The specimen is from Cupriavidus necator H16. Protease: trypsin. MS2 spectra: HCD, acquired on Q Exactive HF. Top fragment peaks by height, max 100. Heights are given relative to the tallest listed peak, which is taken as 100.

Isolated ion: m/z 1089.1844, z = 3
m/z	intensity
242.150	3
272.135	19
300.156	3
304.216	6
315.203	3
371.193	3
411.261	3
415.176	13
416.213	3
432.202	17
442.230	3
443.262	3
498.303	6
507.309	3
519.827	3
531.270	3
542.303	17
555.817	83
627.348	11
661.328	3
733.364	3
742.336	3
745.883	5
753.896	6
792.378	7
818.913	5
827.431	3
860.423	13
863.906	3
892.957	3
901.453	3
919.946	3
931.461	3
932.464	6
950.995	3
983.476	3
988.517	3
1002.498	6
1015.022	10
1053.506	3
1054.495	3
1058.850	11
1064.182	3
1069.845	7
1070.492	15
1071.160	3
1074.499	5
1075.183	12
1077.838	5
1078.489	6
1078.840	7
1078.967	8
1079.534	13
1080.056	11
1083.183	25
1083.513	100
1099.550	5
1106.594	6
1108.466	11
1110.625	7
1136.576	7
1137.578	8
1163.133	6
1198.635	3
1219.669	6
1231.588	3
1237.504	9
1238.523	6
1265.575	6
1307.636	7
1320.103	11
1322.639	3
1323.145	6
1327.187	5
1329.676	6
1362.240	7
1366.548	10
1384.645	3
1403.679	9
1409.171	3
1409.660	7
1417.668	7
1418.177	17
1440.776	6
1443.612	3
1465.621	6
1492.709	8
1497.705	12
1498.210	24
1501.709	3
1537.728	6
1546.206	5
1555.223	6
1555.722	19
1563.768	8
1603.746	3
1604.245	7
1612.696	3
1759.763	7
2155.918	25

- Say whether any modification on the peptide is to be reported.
  Yes. Reportable: carbamidomethylation on C19, carbamidomethylation on C22 and carbamidomethylation on C25.

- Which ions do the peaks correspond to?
  432.20 y3; 531.27 y4; 1108.47 y9; 1237.50 y10; 1366.55 y11; 1465.62 y12; 1612.70 y13; 1759.76 y14; 2155.92 y17; 1320.10 y21++; 1497.71 y24++; 1555.22 y25++; 272.14 b2; 498.30 b4; 627.35 b5; 1110.63 b9; 555.82 b9++; 753.90 b12++; 827.43 b13++; 1015.02 b16++; 1079.53 b17++; 1231.59 b20++; 1417.67 b23++; 1546.21 b25++; 415.18 y3-NH3; 818.91 b13-NH3++; 1409.17 b23-NH3++; 1083.18 precursor-H2O+++; 1083.51 precursor-NH3+++; 1418.18 b23++ 13C; 1498.21 y24++ 13C; 1555.72 y25++ 13C

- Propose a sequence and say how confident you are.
  RDLLEIVRDHMQFFVEESC[Carbamidomethyl]GIC[Carbamidomethyl]VPC[Carbamidomethyl]R, 99%

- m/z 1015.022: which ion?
  At m/z 1015.022 the ion is b16++, which denotes the first 16 residues (RDLLEIVRDHMQFFVE), charge 2+.

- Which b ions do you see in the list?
  b2, b4, b5, b9, b12, b13, b16, b17, b20, b23 and b25.

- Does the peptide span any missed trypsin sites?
  Uncut after R1 and R8; total 2.

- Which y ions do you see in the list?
  y3, y4, y9, y10, y11, y12, y13, y14, y17, y21, y24 and y25.